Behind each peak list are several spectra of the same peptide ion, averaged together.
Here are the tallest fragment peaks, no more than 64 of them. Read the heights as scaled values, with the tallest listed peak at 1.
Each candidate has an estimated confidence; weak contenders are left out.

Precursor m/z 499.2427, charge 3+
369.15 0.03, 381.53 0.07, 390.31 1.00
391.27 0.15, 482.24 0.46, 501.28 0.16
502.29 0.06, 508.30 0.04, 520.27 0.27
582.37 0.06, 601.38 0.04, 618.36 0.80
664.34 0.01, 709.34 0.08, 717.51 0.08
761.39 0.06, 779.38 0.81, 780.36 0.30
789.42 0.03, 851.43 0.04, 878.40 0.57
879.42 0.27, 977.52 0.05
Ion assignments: y4 or b8²⁺ 390.31; b8 779.38; y6 618.36; b9 878.40; b5 482.24; b8 iso1 780.36; b9 iso1 879.42; y5-H2O 501.28; y7 717.51; b12²⁺ 582.37; b8-H2O 761.39; b10 977.52; y6-NH3 601.38
Putative IDs:
1) AN[Deamidated]SHAPEAVVEGASR: very likely, 90%
Modified residues: deamidation on N2 | Chemical formula: C61H98N20O24 | Protein match: Tol-Pal system protein TolQ (tolQ, P0ABU9) | Protein's organism: Escherichia coli | Residues the ladder does not order: A1-A5, P6-A8, E11-G12, A13-R15

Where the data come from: The sample is from Escherichia coli. Fragmentation was carried out by HCD. Fragment m/z values are accurate only to about 0.5.